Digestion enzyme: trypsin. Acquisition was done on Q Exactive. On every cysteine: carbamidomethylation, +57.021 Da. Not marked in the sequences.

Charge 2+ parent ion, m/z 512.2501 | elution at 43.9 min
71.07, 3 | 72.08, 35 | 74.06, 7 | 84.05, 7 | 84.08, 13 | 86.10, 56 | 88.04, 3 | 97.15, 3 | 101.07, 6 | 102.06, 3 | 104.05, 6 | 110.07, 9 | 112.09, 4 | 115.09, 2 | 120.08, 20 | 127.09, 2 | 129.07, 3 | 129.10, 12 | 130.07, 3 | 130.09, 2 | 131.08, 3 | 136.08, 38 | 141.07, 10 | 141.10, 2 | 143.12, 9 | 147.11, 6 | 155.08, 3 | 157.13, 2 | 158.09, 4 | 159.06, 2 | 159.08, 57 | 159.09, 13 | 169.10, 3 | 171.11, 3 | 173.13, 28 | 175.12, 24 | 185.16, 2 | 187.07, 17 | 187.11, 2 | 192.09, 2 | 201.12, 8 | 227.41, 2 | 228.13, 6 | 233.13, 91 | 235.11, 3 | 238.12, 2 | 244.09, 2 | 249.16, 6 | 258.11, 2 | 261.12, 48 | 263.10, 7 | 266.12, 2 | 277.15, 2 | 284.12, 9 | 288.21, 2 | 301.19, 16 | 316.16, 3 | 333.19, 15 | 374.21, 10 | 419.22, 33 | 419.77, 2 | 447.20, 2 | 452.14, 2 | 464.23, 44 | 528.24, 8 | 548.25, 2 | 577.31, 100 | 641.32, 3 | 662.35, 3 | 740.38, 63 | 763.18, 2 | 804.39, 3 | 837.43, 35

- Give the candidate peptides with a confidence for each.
  DAPYLMSAR (confidence 99%)

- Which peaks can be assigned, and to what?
  imm L/I 86.10
a1 88.04
imm M 104.05
imm R-NH3 112.09
imm Y 136.08
int. AP-CO 141.10
y1-NH3 158.09
a2 159.08
int. AP 169.10
y1 175.12
b2 187.07
int. PY-CO 233.13
int. YL-CO 249.16
int. PY 261.12
b3-H2O 266.12
int. YL 277.15
b3 284.12
y3-NH3 316.16
y3 333.19
int. PYL 374.21
y7(2+) 419.22
y4-NH3 447.20
y4 464.23
y5 577.31
y6 740.38
y7 837.43